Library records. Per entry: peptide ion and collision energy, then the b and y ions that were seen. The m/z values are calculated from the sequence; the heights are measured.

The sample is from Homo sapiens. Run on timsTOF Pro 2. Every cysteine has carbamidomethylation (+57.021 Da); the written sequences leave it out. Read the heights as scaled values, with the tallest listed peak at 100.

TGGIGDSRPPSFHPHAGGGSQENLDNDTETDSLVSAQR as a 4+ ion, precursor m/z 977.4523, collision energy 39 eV
m=303.178 h=14 y2
m=374.215 h=35 y3
m=461.247 h=100 y4
m=488.757 h=18 y9 2+
m=501.230 h=10 b6
m=553.278 h=15 y10 2+
m=560.315 h=68 y5
m=603.802 h=18 y11 2+
m=655.318 h=11 b13 2+
m=661.315 h=17 y12 2+
m=673.399 h=27 y6
m=718.337 h=21 y13 2+
m=744.363 h=14 b8
m=760.431 h=25 y7
m=775.850 h=12 y14 2+
m=807.892 h=18 b16 2+
m=832.392 h=10 y15 2+
m=836.403 h=9 b17 2+
m=864.914 h=15 b18 2+
m=875.458 h=26 y8
m=889.414 h=9 y16 2+
m=893.424 h=1 b19 2+
m=936.940 h=8 b20 2+
m=938.469 h=5 b10
m=976.506 h=32 y9
m=1000.970 h=12 b21 2+
m=1025.501 h=9 b11
m=1061.480 h=11 y19 2+
m=1065.491 h=7 b22 2+
m=1105.548 h=21 y10
m=1118.502 h=12 y21 2+
m=1122.512 h=15 b23 2+
m=1172.569 h=3 b12
m=1179.055 h=11 b24 2+
m=1206.596 h=10 y11
m=1236.568 h=7 b25 2+
m=1293.589 h=8 b26 2+
m=1309.628 h=6 b13
m=1321.623 h=9 y12
m=1351.103 h=13 b27 2+
m=1401.627 h=7 b28 2+
m=1435.666 h=1 y13
m=1466.148 h=9 b29 2+
m=1550.693 h=8 y14

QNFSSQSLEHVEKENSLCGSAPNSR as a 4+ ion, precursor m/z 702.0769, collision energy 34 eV
m=243.109 h=26 b2
m=376.194 h=38 y3
m=390.177 h=26 b3
m=424.688 h=33 y8 2+
m=473.247 h=36 y4
m=544.284 h=37 y5
m=631.316 h=26 y6
m=688.337 h=100 y7
m=693.818 h=9 b12 2+
m=774.857 h=13 y14 2+
m=824.391 h=27 y15 2+
m=848.368 h=47 y8
m=879.408 h=18 b15 2+
m=892.921 h=21 y16 2+
m=957.442 h=20 y17 2+
m=961.452 h=24 y9
m=1057.500 h=18 y19 2+

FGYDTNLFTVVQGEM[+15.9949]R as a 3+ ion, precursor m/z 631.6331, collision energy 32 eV
m=451.197 h=10 y3
m=483.187 h=23 b4
m=508.218 h=34 y4
m=584.235 h=19 b5
m=636.277 h=49 y5
m=698.278 h=21 b6
m=735.345 h=100 y6
m=811.362 h=5 b7
m=834.414 h=25 y7
m=935.461 h=23 y8
m=958.430 h=34 b8
m=1059.478 h=7 b9
m=1082.530 h=13 y9

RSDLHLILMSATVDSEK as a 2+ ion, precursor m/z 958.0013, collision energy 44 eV
m=359.167 h=100 b3
m=478.214 h=70 y4
m=609.310 h=75 b5
m=722.394 h=58 b6
m=835.478 h=53 b7
m=1079.603 h=91 b9